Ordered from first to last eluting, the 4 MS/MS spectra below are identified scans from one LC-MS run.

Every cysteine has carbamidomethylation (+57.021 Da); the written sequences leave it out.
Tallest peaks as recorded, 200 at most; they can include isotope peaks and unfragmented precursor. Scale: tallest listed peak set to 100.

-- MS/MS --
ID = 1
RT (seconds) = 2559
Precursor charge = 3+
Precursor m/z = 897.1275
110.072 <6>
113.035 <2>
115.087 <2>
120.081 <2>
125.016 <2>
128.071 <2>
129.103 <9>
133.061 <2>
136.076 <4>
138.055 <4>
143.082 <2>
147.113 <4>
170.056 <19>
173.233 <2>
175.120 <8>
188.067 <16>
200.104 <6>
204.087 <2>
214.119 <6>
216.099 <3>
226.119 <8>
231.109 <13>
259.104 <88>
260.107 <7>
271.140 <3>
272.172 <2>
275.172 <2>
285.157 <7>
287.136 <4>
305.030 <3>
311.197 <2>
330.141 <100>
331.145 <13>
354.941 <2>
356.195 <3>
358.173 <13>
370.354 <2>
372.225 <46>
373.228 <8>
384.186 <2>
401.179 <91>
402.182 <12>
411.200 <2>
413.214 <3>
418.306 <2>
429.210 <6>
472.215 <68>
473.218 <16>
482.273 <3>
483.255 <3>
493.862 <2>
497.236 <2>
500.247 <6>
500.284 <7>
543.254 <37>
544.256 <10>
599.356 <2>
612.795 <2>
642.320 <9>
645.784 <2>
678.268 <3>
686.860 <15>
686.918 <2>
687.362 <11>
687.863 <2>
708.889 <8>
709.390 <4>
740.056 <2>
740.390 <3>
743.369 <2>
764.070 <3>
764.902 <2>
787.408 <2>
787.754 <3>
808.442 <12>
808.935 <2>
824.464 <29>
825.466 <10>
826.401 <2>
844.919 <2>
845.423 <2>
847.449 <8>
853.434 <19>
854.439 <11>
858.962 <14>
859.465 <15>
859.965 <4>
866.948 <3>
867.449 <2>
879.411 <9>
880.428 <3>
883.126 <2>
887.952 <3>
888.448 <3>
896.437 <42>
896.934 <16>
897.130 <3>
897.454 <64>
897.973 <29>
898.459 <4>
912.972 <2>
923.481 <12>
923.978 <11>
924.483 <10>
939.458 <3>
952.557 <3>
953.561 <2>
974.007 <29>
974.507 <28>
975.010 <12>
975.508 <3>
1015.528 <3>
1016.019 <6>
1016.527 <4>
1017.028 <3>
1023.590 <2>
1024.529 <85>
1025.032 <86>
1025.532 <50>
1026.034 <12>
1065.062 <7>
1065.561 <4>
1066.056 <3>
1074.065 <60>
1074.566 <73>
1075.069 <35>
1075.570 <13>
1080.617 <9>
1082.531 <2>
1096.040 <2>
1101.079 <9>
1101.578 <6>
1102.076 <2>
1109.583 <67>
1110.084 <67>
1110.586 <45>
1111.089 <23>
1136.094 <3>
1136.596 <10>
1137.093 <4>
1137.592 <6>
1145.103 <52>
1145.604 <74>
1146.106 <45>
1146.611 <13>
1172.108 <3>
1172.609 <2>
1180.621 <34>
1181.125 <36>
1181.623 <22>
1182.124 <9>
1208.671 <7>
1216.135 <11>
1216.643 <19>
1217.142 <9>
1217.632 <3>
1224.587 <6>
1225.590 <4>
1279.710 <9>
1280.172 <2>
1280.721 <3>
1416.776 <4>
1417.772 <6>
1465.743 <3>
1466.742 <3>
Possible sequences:
1. [+43.0058]-SGAAAAAVTTETAQHAQGAKPQVQPQK (prob. 99%)
Calculated mass: 2688.3580 Da | Cleavages seen: 24 of 26 | Precursor neutral mass: 2688.361 Da | Order not fixed by the main ion series: A13-Q14, P21-Q22
Ion assignments:
| m/z | ion |
|---|---|
| 110.072 | H immonium |
| 115.087 | internal AA-CO |
| 129.103 | y(1)-H2O |
| 143.082 | internal AA |
| 147.113 | y(1) |
| 170.056 | b(2)-H2O |
| 188.067 | b(2) |
| 200.104 | internal AQ |
| 214.119 | internal AAA |
| 226.119 | internal PQ |
| 231.109 | a(3) |
| 259.104 | b(3) |
| 260.107 | b(3) 13C |
| 271.140 | internal GAAA |
| 275.172 | y(2) |
| 285.157 | internal AAAA |
| 330.141 | b(4) |
| 331.145 | b(4) 13C |
| 356.195 | internal QVQ |
| 372.225 | y(3) |
| 373.228 | y(3) 13C |
| 401.179 | b(5) |
| 402.182 | b(5) 13C |
| 472.215 | b(6) |
| 473.218 | b(6) 13C |
| 482.273 | y(4)-H2O |
| 483.255 | y(4)-NH3 |
| 500.284 | y(4) |
| 543.254 | b(7) |
| 544.256 | b(7) 13C |
| 599.356 | y(5) |
| 642.320 | b(8) |
| 708.889 | y(13)++ |
| 709.390 | y(13)++ 13C |
| 743.369 | b(9) |
| 808.442 | y(15)++ |
| 824.464 | y(7) |
| 825.466 | y(7) 13C |
| 826.401 | b(10)-H2O |
| 858.962 | y(16)++ |
| 859.465 | y(16)++ 13C |
| 859.965 | y(16)++ 13C2 |
| 897.130 | parent+++ |
| 923.481 | y(17)++ |
| 923.978 | y(17)++ 13C |
| 924.483 | y(17)++ 13C2 |
| 952.557 | y(8) |
| 953.561 | y(8) 13C |
| 974.007 | y(18)++ |
| 974.507 | y(18)++ 13C |
| 975.010 | y(18)++ 13C2 |
| 975.508 | y(18)++ 13C3 |
| 1015.528 | y(19)-H2O++ |
| 1016.019 | y(19)-NH3++ |
| 1016.527 | y(19)-NH3++ 13C |
| 1017.028 | y(19)-NH3++ 13C2 |
| 1023.590 | y(9) |
| 1024.529 | y(19)++ |
| 1025.032 | y(19)++ 13C |
| 1025.532 | y(19)++ 13C2 |
| 1026.034 | y(19)++ 13C3 |
| 1065.062 | y(20)-H2O++ |
| 1065.561 | y(20)-H2O++ 13C |
| 1066.056 | y(20)-H2O++ 13C2 |
| 1074.065 | y(20)++ |
| 1074.566 | y(20)++ 13C |
| 1075.069 | y(20)++ 13C2 |
| 1075.570 | y(20)++ 13C3 |
| 1080.617 | y(10) |
| 1101.079 | y(21)-NH3++ |
| 1101.578 | y(21)-NH3++ 13C |
| 1102.076 | y(21)-NH3++ 13C2 |
| 1109.583 | y(21)++ |
| 1110.084 | y(21)++ 13C |
| 1110.586 | y(21)++ 13C2 |
| 1111.089 | y(21)++ 13C3 |
| 1136.094 | y(22)-H2O++ |
| 1136.596 | y(22)-NH3++ |
| 1137.093 | y(22)-NH3++ 13C |
| 1137.592 | y(22)-NH3++ 13C2 |
| 1145.103 | y(22)++ |
| 1145.604 | y(22)++ 13C |
| 1146.106 | y(22)++ 13C2 |
| 1146.611 | y(22)++ 13C3 |
| 1172.108 | y(23)-NH3++ |
| 1172.609 | y(23)-NH3++ 13C |
| 1180.621 | y(23)++ |
| 1181.125 | y(23)++ 13C |
| 1181.623 | y(23)++ 13C2 |
| 1182.124 | y(23)++ 13C3 |
| 1208.671 | y(11) |
| 1216.135 | y(24)++ |
| 1216.643 | y(24)++ 13C |
| 1217.142 | y(24)++ 13C2 |
| 1279.710 | y(12) |
| 1280.172 | y(26)++ |
| 1280.721 | y(12) 13C |
| 1416.776 | y(13) |
| 1417.772 | y(13) 13C |

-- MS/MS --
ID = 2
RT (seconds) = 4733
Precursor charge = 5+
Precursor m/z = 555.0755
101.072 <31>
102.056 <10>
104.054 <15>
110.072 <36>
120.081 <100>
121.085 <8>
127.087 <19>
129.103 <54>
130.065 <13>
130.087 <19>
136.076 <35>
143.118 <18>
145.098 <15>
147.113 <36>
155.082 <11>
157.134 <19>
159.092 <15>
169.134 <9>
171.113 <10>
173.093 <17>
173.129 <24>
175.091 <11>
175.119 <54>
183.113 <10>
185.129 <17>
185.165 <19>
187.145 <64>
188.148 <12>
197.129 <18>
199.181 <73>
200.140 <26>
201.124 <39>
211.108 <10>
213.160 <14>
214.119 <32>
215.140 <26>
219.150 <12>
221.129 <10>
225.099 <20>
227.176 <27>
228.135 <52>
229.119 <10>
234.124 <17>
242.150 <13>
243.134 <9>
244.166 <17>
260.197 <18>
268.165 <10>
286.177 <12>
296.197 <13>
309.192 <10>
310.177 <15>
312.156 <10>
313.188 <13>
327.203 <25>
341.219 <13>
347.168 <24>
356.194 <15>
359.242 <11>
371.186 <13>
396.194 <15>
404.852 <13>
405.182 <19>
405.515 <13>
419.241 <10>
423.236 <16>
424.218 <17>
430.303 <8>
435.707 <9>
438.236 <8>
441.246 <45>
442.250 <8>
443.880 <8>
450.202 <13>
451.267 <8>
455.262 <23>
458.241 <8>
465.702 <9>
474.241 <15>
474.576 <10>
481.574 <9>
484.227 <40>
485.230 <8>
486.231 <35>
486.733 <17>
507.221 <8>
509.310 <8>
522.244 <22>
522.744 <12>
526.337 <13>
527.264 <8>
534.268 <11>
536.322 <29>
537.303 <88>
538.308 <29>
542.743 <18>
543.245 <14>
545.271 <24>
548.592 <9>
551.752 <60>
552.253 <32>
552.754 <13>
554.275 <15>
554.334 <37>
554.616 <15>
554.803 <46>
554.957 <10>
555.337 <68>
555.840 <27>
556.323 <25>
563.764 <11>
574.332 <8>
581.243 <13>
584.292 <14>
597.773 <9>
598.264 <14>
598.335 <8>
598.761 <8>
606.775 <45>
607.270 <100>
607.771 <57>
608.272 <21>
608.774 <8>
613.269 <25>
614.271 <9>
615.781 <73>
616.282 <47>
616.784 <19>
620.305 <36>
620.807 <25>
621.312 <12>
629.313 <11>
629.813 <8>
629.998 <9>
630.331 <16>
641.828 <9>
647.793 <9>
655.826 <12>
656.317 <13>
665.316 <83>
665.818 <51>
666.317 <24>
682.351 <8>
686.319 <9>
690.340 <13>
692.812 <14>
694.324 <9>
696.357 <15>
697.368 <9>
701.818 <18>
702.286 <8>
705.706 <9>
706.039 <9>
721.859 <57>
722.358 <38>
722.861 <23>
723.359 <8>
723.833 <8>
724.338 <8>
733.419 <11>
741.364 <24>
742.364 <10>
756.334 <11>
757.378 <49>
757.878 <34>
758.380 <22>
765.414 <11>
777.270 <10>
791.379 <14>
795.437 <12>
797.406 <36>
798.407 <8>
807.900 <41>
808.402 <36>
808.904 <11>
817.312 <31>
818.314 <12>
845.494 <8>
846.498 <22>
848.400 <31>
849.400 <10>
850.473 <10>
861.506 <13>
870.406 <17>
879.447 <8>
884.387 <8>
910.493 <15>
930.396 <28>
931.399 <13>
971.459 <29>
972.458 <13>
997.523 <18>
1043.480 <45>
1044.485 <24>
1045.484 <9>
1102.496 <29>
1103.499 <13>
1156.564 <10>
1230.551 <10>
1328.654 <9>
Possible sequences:
1. IISHFSQDDLTALVQMTEKEHGDR at M+1 (prob. 90%)
Calculated mass: 2769.3392 Da | Cleavages seen: 17 of 23 | Precursor neutral mass: 2770.341 Da (M+1 peak) | Order not fixed by the main ion series: S3-H4, S6-D9, G22-D23
Ion assignments:
| m/z | ion |
|---|---|
| 101.072 | Q immonium |
| 102.056 | E immonium |
| 104.054 | M immonium |
| 110.072 | H immonium |
| 120.081 | F immonium |
| 121.085 | F immonium 13C |
| 145.098 | internal TA-CO |
| 155.082 | internal TA-H2O |
| 157.134 | internal AL-CO |
| 173.093 | internal TA |
| 173.129 | internal IS-CO |
| 175.119 | y(1) |
| 183.113 | internal IS-H2O |
| 185.129 | internal AL |
| 185.165 | internal LV-CO |
| 187.145 | internal LT-CO |
| 188.148 | internal LT-CO 13C |
| 197.129 | internal LT-H2O |
| 199.181 | a(2) |
| 200.140 | internal VQ-CO |
| 201.124 | internal IS |
| 213.160 | internal LV |
| 215.140 | internal LT |
| 225.099 | internal SH |
| 227.176 | b(2) |
| 228.135 | internal VQ |
| 229.119 | internal DL |
| 268.165 | internal LTA-H2O |
| 286.177 | internal LTA |
| 296.197 | b(3)-H2O |
| 341.219 | internal LVQ |
| 347.168 | y(3) |
| 371.186 | y(6)++ |
| 435.707 | y(7)++ |
| 443.880 | y(11)+++ |
| 451.267 | b(4) |
| 481.574 | y(12)+++ |
| 484.227 | y(4) |
| 485.230 | y(4) 13C |
| 486.231 | y(8)++ |
| 486.733 | y(8)++ 13C |
| 522.244 | b(9)++ |
| 522.744 | b(9)++ 13C |
| 542.743 | y(9)-H2O++ |
| 543.245 | y(9)-H2O++ 13C |
| 551.752 | y(9)++ |
| 552.253 | y(9)++ 13C |
| 552.754 | y(9)++ 13C2 |
| 598.335 | b(5) |
| 606.775 | y(10)-H2O++ |
| 607.270 | y(10)-NH3++ |
| 607.771 | y(10)-NH3++ 13C |
| 608.272 | y(10)-NH3++ 13C2 |
| 608.774 | y(10)-NH3++ 13C3 |
| 613.269 | y(5) |
| 614.271 | y(5) 13C |
| 615.781 | y(10)++ |
| 616.282 | y(10)++ 13C |
| 616.784 | y(10)++ 13C2 |
| 620.305 | b(11)-H2O++ |
| 620.807 | b(11)-H2O++ 13C |
| 621.312 | b(11)-H2O++ 13C2 |
| 629.313 | b(11)++ |
| 629.813 | b(11)++ 13C |
| 655.826 | b(12)-H2O++ |
| 656.317 | b(12)-NH3++ |
| 665.316 | y(11)++ |
| 665.818 | y(11)++ 13C |
| 666.317 | y(11)++ 13C2 |
| 721.859 | y(12)++ |
| 722.358 | y(12)++ 13C |
| 722.861 | y(12)++ 13C2 |
| 723.359 | y(12)++ 13C3 |
| 724.338 | y(6)-NH3 |
| 741.364 | y(6) |
| 742.364 | y(6) 13C |
| 757.378 | y(13)++ |
| 757.878 | y(13)++ 13C |
| 758.380 | y(13)++ 13C2 |
| 807.900 | y(14)++ |
| 808.402 | y(14)++ 13C |
| 808.904 | y(14)++ 13C2 |
| 870.406 | y(7) |
| 971.459 | y(8) |
| 972.458 | y(8) 13C |
| 1043.480 | b(9) |
| 1044.485 | b(9) 13C |
| 1045.484 | b(9) 13C2 |
| 1102.496 | y(9) |
| 1103.499 | y(9) 13C |
| 1156.564 | b(10) |
| 1230.551 | y(10) |
| 1328.654 | b(12) |

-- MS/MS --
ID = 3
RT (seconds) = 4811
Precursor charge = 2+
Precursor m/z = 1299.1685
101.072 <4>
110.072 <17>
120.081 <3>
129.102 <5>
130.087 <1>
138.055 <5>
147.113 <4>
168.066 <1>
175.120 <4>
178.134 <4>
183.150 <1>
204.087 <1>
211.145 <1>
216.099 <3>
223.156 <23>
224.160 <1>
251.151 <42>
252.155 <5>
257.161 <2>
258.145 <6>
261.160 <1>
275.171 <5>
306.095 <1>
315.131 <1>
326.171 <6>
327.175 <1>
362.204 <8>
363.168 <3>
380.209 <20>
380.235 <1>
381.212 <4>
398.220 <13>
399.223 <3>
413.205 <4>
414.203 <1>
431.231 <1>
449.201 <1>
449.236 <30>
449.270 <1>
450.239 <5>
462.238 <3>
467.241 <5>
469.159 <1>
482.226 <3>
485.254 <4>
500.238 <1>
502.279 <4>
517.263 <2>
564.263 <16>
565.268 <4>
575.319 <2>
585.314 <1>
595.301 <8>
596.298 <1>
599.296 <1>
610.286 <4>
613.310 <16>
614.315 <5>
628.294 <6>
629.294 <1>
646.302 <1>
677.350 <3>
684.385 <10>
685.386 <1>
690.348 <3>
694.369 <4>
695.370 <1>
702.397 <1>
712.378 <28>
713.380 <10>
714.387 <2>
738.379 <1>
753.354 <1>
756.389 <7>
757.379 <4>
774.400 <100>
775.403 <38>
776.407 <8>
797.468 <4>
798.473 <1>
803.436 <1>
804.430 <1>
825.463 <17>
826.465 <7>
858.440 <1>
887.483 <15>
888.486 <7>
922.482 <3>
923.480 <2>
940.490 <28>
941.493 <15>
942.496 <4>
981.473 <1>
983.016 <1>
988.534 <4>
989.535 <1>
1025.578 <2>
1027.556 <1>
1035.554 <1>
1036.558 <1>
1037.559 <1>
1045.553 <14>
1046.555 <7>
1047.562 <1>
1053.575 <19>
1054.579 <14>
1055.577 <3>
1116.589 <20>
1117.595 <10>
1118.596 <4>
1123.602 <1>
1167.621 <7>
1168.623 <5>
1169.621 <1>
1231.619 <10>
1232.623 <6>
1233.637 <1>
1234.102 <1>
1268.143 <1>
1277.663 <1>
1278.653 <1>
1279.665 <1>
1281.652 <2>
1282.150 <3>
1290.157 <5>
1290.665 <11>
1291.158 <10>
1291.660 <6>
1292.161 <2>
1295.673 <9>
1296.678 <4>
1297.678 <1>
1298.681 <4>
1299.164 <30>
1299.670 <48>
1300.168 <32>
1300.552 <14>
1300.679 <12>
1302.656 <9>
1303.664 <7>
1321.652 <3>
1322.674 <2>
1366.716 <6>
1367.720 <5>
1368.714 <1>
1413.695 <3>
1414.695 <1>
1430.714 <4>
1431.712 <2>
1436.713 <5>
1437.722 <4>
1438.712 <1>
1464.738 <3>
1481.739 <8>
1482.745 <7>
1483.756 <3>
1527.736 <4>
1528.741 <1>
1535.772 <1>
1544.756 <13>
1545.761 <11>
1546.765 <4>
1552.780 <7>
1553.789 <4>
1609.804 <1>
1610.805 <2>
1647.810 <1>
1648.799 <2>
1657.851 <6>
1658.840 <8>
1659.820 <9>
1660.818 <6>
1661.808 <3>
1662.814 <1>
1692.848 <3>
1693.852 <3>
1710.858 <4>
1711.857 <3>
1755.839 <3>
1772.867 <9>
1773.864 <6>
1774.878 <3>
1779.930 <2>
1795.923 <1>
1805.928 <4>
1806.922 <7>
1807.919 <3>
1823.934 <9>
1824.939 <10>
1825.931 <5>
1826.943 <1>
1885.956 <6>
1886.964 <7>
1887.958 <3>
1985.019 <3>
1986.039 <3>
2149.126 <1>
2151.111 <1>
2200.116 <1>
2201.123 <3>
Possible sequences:
1. HLFSQVLDINQADAGTLPLDSSQK (prob. 99%)
Calculated mass: 2596.3133 Da | Cleavages seen: 22 of 23 | Precursor neutral mass: 2596.322 Da | Order not fixed by the main ion series: H1-L2
Ion assignments:
| m/z | ion |
|---|---|
| 101.072 | Q immonium |
| 110.072 | H immonium |
| 120.081 | F immonium |
| 129.102 | y(1)-H2O |
| 130.087 | y(1)-NH3 |
| 147.113 | y(1) |
| 183.150 | internal LP-CO |
| 211.145 | internal LP |
| 216.099 | internal SQ |
| 223.156 | a(2) |
| 224.160 | a(2) 13C |
| 251.151 | b(2) |
| 252.155 | b(2) 13C |
| 257.161 | y(2)-H2O |
| 258.145 | y(2)-NH3 |
| 261.160 | internal LF |
| 275.171 | y(2) |
| 315.131 | internal QAD |
| 326.171 | internal PLD |
| 327.175 | internal PLD 13C |
| 362.204 | y(3) |
| 363.168 | internal FSQ |
| 380.209 | b(3)-H2O |
| 381.212 | b(3)-H2O 13C |
| 398.220 | b(3) |
| 399.223 | b(3) 13C |
| 413.205 | internal PLDS |
| 449.236 | y(4) |
| 450.239 | y(4) 13C |
| 462.238 | internal FSQV |
| 467.241 | b(4)-H2O |
| 485.254 | b(4) |
| 500.238 | internal PLDSS |
| 564.263 | y(5) |
| 565.268 | y(5) 13C |
| 585.314 | a(5) |
| 595.301 | b(5)-H2O |
| 613.310 | b(5) |
| 614.315 | b(5) 13C |
| 628.294 | internal PLDSSQ |
| 629.294 | internal PLDSSQ 13C |
| 677.350 | y(6) |
| 684.385 | a(6) |
| 685.386 | a(6) 13C |
| 694.369 | b(6)-H2O |
| 695.370 | b(6)-H2O 13C |
| 712.378 | b(6) |
| 713.380 | b(6) 13C |
| 714.387 | b(6) 13C2 |
| 756.389 | y(7)-H2O |
| 757.379 | y(7)-NH3 |
| 774.400 | y(7) |
| 775.403 | y(7) 13C |
| 776.407 | y(7) 13C2 |
| 797.468 | a(7) |
| 798.473 | a(7) 13C |
| 825.463 | b(7) |
| 826.465 | b(7) 13C |
| 887.483 | y(8) |
| 888.486 | y(8) 13C |
| 922.482 | b(8)-H2O |
| 923.480 | b(8)-H2O 13C |
| 940.490 | b(8) |
| 941.493 | b(8) 13C |
| 942.496 | b(8) 13C2 |
| 988.534 | y(9) |
| 989.535 | y(9) 13C |
| 1025.578 | a(9) |
| 1045.553 | y(10) |
| 1046.555 | y(10) 13C |
| 1047.562 | y(10) 13C2 |
| 1053.575 | b(9) |
| 1054.579 | b(9) 13C |
| 1055.577 | b(9) 13C2 |
| 1116.589 | y(11) |
| 1117.595 | y(11) 13C |
| 1118.596 | y(11) 13C2 |
| 1167.621 | b(10) |
| 1168.623 | b(10) 13C |
| 1169.621 | b(10) 13C2 |
| 1231.619 | y(12) |
| 1232.623 | y(12) 13C |
| 1277.663 | b(11)-H2O |
| 1278.653 | b(11)-NH3 |
| 1279.665 | b(11)-NH3 13C |
| 1290.157 | parent-H2O++ |
| 1290.665 | parent-H2O++ 13C |
| 1291.158 | parent-H2O++ 13C2 |
| 1291.660 | parent-H2O++ 13C3 |
| 1295.673 | b(11) |
| 1296.678 | b(11) 13C |
| 1297.678 | b(11) 13C2 |
| 1299.164 | parent++ |
| 1299.670 | parent++ 13C |
| 1300.168 | parent++ 13C2 |
| 1300.679 | parent++ 13C3 |
| 1302.656 | y(13) |
| 1303.664 | y(13) 13C |
| 1366.716 | b(12) |
| 1367.720 | b(12) 13C |
| 1368.714 | b(12) 13C2 |
| 1413.695 | y(14)-NH3 |
| 1414.695 | y(14)-NH3 13C |
| 1430.714 | y(14) |
| 1431.712 | y(14) 13C |
| 1481.739 | b(13) |
| 1482.745 | b(13) 13C |
| 1483.756 | b(13) 13C2 |
| 1527.736 | y(15)-NH3 |
| 1528.741 | y(15)-NH3 13C |
| 1544.756 | y(15) |
| 1545.761 | y(15) 13C |
| 1546.765 | y(15) 13C2 |
| 1552.780 | b(14) |
| 1553.789 | b(14) 13C |
| 1609.804 | b(15) |
| 1610.805 | b(15) 13C |
| 1657.851 | y(16) |
| 1692.848 | b(16)-H2O |
| 1693.852 | b(16)-H2O 13C |
| 1710.858 | b(16) |
| 1711.857 | b(16) 13C |
| 1755.839 | y(17)-NH3 |
| 1772.867 | y(17) |
| 1773.864 | y(17) 13C |
| 1774.878 | y(17) 13C2 |
| 1805.928 | b(17)-H2O |
| 1806.922 | b(17)-H2O 13C |
| 1807.919 | b(17)-H2O 13C2 |
| 1823.934 | b(17) |
| 1824.939 | b(17) 13C |
| 1825.931 | b(17) 13C2 |
| 1826.943 | b(17) 13C3 |
| 1885.956 | y(18) |
| 1886.964 | y(18) 13C |
| 1887.958 | y(18) 13C2 |
| 1985.019 | y(19) |
| 2200.116 | y(21) |
| 2201.123 | y(21) 13C |

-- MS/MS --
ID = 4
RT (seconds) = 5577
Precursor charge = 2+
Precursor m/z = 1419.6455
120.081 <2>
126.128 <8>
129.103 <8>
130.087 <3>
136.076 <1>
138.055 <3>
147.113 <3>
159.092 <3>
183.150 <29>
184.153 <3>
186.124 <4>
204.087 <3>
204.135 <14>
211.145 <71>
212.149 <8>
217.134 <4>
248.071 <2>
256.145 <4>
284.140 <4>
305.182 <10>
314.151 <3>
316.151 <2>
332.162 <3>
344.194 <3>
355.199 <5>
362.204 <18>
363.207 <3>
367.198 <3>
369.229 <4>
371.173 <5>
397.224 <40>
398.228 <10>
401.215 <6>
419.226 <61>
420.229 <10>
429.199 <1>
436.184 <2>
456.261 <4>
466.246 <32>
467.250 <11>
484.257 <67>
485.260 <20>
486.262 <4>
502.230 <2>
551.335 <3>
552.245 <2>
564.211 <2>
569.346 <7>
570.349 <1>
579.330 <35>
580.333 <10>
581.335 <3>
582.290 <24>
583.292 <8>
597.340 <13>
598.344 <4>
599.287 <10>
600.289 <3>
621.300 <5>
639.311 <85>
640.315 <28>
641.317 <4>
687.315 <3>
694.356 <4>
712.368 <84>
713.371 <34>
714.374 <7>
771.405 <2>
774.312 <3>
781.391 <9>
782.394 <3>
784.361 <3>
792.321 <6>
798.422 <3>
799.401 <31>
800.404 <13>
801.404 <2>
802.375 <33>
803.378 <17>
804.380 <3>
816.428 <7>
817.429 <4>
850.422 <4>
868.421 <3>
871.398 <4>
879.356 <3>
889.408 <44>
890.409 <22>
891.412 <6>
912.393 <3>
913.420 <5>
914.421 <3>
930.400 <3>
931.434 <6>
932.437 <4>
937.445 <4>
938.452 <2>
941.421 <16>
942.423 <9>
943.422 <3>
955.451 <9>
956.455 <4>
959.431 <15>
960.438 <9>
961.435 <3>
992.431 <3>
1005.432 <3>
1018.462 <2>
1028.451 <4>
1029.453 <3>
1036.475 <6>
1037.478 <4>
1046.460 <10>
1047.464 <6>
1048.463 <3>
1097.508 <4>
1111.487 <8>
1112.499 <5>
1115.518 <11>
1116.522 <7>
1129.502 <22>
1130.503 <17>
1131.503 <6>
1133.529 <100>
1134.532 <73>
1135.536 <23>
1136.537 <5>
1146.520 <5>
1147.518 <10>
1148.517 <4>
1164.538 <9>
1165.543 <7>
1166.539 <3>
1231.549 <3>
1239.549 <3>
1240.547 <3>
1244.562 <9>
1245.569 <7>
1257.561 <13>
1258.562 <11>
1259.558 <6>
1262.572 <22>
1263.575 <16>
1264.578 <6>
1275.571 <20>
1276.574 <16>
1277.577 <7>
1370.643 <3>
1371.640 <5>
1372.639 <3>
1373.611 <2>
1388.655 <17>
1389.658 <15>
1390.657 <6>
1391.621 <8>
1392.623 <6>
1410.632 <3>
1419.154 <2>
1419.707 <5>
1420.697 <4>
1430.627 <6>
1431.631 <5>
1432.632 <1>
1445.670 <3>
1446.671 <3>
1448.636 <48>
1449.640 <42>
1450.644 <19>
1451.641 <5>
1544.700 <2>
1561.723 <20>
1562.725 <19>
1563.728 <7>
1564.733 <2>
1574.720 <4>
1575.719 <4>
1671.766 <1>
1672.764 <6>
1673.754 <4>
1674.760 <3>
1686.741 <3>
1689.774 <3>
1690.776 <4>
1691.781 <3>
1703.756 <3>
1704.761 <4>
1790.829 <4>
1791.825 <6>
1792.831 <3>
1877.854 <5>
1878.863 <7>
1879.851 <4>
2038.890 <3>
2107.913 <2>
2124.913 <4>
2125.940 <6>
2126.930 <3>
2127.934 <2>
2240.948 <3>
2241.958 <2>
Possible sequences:
1. [+42.0106]-IGWSLDSCSTQLGEEPFSYGYGGTGK (prob. 90%)
Calculated mass: 2837.2490 Da | Cleavages seen: 19 of 25 | Precursor neutral mass: 2837.276 Da | Order not fixed by the main ion series: I1-D6, S7-C8
Ion assignments:
| m/z | ion |
|---|---|
| 120.081 | F immonium |
| 129.103 | y(1)-H2O |
| 130.087 | y(1)-NH3 |
| 136.076 | Y immonium |
| 147.113 | y(1) |
| 159.092 | W immonium |
| 186.124 | y(2)-H2O |
| 204.135 | y(2) |
| 248.071 | internal SC |
| 305.182 | y(3) |
| 314.151 | internal PFS-H2O |
| 316.151 | internal SLD |
| 332.162 | internal PFS |
| 344.194 | y(4)-H2O |
| 362.204 | y(4) |
| 363.207 | y(4) 13C |
| 401.215 | y(5)-H2O |
| 419.226 | y(5) |
| 420.229 | y(5) 13C |
| 429.199 | internal LGEE |
| 502.230 | internal WSLD |
| 552.245 | internal PFSYG |
| 582.290 | y(6) |
| 583.292 | y(6) 13C |
| 621.300 | y(7)-H2O |
| 639.311 | y(7) |
| 640.315 | y(7) 13C |
| 641.317 | y(7) 13C2 |
| 784.361 | y(8)-H2O |
| 802.375 | y(8) |
| 803.378 | y(8) 13C |
| 804.380 | y(8) 13C2 |
| 871.398 | y(9)-H2O |
| 889.408 | y(9) |
| 890.409 | y(9) 13C |
| 891.412 | y(9) 13C2 |
| 1018.462 | y(10)-H2O |
| 1036.475 | y(10) |
| 1037.478 | y(10) 13C |
| 1115.518 | y(11)-H2O |
| 1116.522 | y(11)-H2O 13C |
| 1133.529 | y(11) |
| 1134.532 | y(11) 13C |
| 1135.536 | y(11) 13C2 |
| 1136.537 | y(11) 13C3 |
| 1244.562 | y(12)-H2O |
| 1245.569 | y(12)-H2O 13C |
| 1262.572 | y(12) |
| 1263.575 | y(12) 13C |
| 1264.578 | y(12) 13C2 |
| 1373.611 | b(12)-NH3 |
| 1391.621 | y(13) |
| 1392.623 | y(13) 13C |
| 1410.632 | parent-H2O++ |
| 1430.627 | b(13)-NH3 |
| 1431.631 | b(13)-NH3 13C |
| 1432.632 | b(13)-NH3 13C2 |
| 1448.636 | y(14) |
| 1449.640 | y(14) 13C |
| 1450.644 | y(14) 13C2 |
| 1451.641 | y(14) 13C3 |
| 1544.700 | y(15)-NH3 |
| 1561.723 | y(15) |
| 1562.725 | y(15) 13C |
| 1563.728 | y(15) 13C2 |
| 1564.733 | y(15) 13C3 |
| 1671.766 | y(16)-H2O |
| 1672.764 | y(16)-NH3 |
| 1673.754 | y(16)-NH3 13C |
| 1674.760 | y(16)-NH3 13C2 |
| 1689.774 | y(16) |
| 1690.776 | y(16) 13C |
| 1691.781 | y(16) 13C2 |
| 1790.829 | y(17) |
| 1791.825 | y(17) 13C |
| 1792.831 | y(17) 13C2 |
| 1877.854 | y(18) |
| 1878.863 | y(18) 13C |
| 1879.851 | y(18) 13C2 |
| 2107.913 | y(20)-NH3 |
| 2124.913 | y(20) |

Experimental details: Derived from Homo sapiens. The sample: material: bladder tissue; method: LC-MS/MS, Q Exactive HF. Proteolysis: trypsin. The peptide ions were fragmented by HCD.